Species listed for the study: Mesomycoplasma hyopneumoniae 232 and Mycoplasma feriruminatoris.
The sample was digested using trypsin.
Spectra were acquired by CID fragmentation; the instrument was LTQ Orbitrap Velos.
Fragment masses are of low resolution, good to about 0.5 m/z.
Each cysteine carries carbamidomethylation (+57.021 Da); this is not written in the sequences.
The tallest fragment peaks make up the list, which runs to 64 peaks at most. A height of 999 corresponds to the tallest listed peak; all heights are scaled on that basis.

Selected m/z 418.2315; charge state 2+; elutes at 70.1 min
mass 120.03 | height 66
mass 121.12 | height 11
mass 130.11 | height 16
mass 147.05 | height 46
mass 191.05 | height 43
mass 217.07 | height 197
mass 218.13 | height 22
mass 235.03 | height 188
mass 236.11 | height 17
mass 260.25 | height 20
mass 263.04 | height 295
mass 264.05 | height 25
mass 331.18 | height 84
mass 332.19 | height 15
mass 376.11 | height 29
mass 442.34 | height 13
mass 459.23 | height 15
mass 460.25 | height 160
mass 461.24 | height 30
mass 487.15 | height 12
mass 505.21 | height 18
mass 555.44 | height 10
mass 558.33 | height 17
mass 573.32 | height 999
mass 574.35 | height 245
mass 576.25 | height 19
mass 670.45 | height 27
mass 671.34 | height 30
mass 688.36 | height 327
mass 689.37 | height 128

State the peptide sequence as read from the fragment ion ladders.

Neutral mass 834.448 Da (precursor m/z 418.2315, 2+).

y ions, from the C-terminus, starting at water plus a proton (19.018):
y1 147.05: +128.03 = K/Q
y2 260.25: +113.20 = L/I
y3 331.18: +70.93 = A
y4 460.25: +129.07 = E
y5 573.32: +113.07 = L/I
y6 688.36: +115.04 = D
How far from the last y ion to MH+? 147.10 = F

b ladder, starting at 1.007 for a proton, read from the N-terminus:
b2 263.04: +262.03 = a mass that would fit D + F, or D + M(+15.99), or M + M, or V + Y
b3 376.11: +113.07 = L/I
b4 505.21: +129.10 = E
b5 576.25: +71.04 = A
b6 689.37: +113.12 = L/I
Beyond the last b ion, up to the whole peptide (MH+, less water): 128.08 = K/Q

FDLEALK is the matched peptide, and its calculated mass is 834.449 Da. The ladders do not distinguish L from I or K from Q.

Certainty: 0.99
Identified fragments: 147.05 -> y1, 235.03 -> a2, 260.25 -> y2, 263.04 -> b2, 331.18 -> y3, 376.11 -> b3, 460.25 -> y4, 461.24 -> y4+i, 487.15 -> b4-H2O, 505.21 -> b4, 573.32 -> y5, 574.35 -> y5+i, 576.25 -> b5, 670.45 -> y6-H2O, 688.36 -> y6, 689.37 -> b6